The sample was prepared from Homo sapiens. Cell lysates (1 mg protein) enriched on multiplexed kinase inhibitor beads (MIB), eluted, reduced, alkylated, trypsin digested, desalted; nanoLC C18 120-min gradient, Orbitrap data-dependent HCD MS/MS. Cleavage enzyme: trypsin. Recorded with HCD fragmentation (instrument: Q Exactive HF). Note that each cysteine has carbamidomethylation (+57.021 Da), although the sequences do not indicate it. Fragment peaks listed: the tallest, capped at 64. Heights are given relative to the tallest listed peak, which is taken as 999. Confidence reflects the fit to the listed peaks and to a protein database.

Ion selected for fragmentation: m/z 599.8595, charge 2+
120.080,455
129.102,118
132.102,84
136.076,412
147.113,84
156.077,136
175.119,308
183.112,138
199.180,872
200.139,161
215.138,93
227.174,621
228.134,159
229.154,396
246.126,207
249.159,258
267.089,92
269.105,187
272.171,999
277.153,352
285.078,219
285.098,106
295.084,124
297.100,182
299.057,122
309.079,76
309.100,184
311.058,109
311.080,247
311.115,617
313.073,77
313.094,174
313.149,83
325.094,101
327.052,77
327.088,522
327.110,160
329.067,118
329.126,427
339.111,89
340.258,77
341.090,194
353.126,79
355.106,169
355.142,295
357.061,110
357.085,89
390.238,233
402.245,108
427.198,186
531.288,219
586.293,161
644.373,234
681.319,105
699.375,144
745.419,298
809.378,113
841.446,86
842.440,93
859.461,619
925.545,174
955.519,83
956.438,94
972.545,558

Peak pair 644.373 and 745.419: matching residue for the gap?
Peak-to-peak difference 101.046; matches threonine (T), residue mass 101.048.

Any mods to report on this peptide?
Modifications to report: none.

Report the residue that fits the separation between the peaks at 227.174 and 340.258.
The residue matching the gap of 113.084 is leucine or isoleucine (L/I), residue mass 113.084.

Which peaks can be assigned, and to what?
y_1 +R 175.12, y_3 +NL 402.25, y_4 +E 531.29, y_5 +L 644.37, y_6 +T 745.42, y_7 +N 859.46, y_8 +L 972.55, b_2 +LL 227.17, b_3 +L 340.26, y_7-H2O 841.45, y_7-NH3 842.44, y_8-NH3 955.52, a_2 199.18

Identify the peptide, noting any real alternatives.
LLLNTLENLR (confident)

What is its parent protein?
Importin-7 (IPO7, O95373), residues 796 to 805.

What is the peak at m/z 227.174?
m/z 227.174 corresponds to b_2, i.e. the first 2 residues (LL), charge 1+.

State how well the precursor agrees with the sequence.
Against the calculated m/z of 599.8613, the error is -3.1 ppm.